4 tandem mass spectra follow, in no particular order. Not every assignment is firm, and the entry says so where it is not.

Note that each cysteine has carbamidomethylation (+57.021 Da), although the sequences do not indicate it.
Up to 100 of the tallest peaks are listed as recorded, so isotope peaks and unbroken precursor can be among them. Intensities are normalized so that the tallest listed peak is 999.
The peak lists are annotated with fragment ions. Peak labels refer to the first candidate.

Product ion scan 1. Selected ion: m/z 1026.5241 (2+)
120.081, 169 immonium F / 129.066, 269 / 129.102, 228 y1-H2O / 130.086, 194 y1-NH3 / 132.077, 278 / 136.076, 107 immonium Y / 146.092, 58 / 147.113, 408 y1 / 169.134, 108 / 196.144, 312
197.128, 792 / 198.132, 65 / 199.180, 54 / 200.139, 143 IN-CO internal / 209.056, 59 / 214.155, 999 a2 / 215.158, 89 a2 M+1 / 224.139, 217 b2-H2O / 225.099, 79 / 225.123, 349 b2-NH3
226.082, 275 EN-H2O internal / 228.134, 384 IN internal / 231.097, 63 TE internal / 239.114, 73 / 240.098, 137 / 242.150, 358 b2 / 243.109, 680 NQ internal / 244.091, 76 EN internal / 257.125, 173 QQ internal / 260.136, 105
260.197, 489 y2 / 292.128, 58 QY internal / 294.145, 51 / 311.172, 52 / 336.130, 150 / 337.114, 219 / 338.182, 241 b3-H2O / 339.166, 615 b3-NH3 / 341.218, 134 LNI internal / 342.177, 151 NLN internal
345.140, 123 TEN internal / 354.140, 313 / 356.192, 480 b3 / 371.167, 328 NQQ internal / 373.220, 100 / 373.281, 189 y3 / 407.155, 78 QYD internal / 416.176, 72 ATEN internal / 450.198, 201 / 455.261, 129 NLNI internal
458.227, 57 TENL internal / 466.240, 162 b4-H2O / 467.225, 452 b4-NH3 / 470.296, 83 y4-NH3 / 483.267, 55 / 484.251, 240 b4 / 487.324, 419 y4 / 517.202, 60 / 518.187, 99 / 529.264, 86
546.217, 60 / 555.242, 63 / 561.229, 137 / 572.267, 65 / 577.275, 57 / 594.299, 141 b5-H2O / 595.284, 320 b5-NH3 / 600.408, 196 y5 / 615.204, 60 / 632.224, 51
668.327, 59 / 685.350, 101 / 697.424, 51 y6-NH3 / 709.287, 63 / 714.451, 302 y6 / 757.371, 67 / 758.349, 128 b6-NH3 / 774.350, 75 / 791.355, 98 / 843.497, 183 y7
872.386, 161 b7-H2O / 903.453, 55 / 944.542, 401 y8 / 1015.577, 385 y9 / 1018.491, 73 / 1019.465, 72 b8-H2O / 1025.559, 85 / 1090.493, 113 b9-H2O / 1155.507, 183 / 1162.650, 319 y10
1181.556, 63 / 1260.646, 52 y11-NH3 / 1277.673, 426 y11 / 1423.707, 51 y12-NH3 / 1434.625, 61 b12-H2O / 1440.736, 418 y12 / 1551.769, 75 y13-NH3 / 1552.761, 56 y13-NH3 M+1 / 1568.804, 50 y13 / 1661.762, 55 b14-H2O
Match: QINQQYDFATENLNIIK [very strong]

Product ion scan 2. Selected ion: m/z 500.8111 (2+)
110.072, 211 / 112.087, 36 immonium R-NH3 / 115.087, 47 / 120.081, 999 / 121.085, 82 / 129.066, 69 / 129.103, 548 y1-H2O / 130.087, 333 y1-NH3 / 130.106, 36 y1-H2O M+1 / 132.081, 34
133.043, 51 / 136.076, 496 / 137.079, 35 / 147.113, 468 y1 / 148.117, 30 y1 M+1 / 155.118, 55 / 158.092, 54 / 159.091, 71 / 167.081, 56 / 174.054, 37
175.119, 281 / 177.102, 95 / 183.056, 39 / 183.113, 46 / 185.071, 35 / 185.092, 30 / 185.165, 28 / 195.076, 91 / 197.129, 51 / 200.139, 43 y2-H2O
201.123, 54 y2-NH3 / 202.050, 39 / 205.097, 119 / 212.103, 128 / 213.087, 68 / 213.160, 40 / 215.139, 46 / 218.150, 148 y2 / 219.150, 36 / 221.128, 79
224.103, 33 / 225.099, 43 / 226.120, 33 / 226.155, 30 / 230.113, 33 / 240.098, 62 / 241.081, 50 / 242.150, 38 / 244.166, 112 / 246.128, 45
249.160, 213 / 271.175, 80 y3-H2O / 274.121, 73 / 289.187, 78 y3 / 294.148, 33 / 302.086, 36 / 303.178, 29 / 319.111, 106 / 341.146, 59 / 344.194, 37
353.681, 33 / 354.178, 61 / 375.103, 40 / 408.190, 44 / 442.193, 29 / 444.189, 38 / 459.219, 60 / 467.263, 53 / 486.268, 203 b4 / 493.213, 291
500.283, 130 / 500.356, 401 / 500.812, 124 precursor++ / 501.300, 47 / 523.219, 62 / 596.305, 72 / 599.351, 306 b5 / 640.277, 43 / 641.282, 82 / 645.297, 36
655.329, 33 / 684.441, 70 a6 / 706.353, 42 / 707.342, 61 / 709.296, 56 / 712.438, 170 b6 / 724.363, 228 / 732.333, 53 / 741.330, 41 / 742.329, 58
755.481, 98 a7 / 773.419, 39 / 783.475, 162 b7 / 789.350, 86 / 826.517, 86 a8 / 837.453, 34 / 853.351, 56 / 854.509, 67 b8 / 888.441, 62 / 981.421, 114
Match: RTLDLIAAK [strong]

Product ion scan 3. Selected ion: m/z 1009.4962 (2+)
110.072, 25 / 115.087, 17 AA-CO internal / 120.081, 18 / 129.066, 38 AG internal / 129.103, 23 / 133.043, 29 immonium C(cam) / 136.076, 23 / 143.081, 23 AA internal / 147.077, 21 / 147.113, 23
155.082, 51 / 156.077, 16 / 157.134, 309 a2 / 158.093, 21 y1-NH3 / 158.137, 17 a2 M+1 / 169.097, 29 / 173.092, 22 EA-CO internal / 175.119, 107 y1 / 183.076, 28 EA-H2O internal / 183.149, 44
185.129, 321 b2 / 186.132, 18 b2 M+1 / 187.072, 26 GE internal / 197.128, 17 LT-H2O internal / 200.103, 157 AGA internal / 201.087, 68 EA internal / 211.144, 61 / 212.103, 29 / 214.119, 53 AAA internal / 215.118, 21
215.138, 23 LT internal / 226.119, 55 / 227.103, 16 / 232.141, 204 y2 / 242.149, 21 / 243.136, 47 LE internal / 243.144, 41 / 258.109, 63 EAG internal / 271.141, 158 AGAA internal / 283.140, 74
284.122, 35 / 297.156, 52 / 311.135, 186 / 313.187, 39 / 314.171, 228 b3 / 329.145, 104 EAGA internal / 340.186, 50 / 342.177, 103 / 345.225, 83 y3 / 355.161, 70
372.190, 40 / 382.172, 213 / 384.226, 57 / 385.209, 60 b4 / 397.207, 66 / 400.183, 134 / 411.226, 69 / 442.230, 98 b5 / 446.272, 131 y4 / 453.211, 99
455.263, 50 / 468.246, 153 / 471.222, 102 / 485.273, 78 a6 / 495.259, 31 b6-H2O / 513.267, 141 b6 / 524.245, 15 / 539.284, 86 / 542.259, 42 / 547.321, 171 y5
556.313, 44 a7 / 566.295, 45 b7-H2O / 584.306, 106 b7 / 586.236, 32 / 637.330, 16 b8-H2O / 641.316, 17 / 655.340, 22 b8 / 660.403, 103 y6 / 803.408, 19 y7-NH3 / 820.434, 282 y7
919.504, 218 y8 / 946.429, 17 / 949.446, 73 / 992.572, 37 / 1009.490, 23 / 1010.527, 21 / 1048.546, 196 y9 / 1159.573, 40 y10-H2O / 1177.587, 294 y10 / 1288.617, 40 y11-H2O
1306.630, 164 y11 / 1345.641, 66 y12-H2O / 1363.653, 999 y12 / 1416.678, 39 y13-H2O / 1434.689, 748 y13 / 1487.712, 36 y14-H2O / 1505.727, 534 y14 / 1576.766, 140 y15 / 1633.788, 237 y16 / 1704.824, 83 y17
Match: ALEAGAAAGEEEVCLTTLGR [very strong]

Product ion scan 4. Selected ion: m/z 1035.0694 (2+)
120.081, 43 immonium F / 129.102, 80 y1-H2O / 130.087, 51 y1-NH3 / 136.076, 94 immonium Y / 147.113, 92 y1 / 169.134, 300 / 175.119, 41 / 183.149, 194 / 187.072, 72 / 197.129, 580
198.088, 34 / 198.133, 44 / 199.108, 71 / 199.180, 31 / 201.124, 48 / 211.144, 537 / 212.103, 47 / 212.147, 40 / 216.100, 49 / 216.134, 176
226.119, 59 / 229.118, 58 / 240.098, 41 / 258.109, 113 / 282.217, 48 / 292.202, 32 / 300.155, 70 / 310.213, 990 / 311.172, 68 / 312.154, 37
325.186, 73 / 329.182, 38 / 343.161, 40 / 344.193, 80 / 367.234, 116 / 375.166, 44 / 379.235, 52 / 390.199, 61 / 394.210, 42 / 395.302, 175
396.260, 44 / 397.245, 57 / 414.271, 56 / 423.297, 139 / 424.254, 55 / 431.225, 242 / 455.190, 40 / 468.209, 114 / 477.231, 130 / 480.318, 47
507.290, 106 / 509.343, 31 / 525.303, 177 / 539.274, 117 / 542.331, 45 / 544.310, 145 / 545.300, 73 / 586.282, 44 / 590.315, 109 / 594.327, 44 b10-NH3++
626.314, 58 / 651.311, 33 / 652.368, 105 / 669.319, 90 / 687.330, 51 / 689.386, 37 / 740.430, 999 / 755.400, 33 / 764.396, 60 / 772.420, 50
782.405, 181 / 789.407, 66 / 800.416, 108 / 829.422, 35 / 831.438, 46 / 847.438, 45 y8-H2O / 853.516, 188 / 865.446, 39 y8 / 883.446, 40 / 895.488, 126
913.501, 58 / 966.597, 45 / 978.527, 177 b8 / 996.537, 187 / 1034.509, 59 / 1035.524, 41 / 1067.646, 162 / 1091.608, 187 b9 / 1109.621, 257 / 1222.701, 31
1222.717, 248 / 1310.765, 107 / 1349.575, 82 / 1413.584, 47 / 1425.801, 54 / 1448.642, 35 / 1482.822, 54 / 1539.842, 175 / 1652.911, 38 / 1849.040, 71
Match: ALGFNRYRILSVVTM(+15.99)GQK [weak]

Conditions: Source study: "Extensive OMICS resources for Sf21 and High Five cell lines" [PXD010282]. Species listed for the study: Spodoptera frugiperda and Trichoplusia ni. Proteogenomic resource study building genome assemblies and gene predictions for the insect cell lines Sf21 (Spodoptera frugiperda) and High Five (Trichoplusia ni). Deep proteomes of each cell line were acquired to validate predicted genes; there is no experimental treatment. Peptides were produced with trypsin as the protease. The peak lists were processed by MaxQuant, which moves fragments of known charge to their 1+ m/z.